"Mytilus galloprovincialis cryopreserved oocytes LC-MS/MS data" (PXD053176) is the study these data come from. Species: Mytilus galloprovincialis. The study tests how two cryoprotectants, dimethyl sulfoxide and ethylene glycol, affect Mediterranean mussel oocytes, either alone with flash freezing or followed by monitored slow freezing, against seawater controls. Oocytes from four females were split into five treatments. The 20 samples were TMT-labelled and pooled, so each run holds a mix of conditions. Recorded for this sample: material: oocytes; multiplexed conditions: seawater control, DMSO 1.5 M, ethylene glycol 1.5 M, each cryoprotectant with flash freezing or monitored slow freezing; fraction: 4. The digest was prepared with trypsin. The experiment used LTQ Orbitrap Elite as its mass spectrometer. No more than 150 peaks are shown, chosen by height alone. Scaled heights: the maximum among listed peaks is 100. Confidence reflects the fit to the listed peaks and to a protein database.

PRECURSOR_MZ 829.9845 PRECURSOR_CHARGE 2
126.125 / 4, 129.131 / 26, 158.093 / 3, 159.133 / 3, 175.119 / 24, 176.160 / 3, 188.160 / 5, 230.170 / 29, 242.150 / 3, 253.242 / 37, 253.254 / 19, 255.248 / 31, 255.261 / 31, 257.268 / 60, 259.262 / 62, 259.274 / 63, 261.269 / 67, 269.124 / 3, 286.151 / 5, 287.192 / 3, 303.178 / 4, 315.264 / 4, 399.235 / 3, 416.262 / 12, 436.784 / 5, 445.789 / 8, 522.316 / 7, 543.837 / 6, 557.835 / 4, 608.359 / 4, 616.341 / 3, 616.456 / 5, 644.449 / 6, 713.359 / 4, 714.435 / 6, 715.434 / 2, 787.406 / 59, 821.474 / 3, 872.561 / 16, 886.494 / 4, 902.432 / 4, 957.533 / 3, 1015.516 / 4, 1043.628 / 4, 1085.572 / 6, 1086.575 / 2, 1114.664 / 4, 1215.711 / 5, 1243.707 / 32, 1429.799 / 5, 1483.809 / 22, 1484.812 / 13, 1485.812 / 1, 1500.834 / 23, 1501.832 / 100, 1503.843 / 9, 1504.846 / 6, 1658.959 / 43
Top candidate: (+229.16)-GK(+229.16)LDGNAELQR (confident, 99%)
Modifications: a TMT 6/10/11-plex tag on the N-terminus and a TMT 6/10/11-plex tag on K2
Molecular formula: C65[13C]8H125N19[15N]2O22
Mass error: +1.6 ppm
Share of listed intensity explained: 34%
From protein: Isocitrate dehydrogenase [NADP] (MGAL_10B004483, I1VYX3)
Measured neutral mass: 1657.954 Da
Order taken from the database: G5-N6
Ions assigned:
y7: 787.406
precursor: 1658.959
b8: 1243.707
intact tag: 230.170
reporter: 129.131
y1: 175.119
b4: 872.561
y3: 416.262
b6++: 522.316
b2: 644.449
a2: 616.456
y2-NH3: 286.151
a8: 1215.711
y9: 1015.516
y2: 303.178
b7++: 557.835
reporter: 126.125
b6: 1043.628
b7: 1114.664
y8: 902.432
y6-NH3: 713.359
precursor-NH3++: 821.474
y5: 616.341
b1: 287.192
y3-NH3: 399.235
y1-NH3: 158.093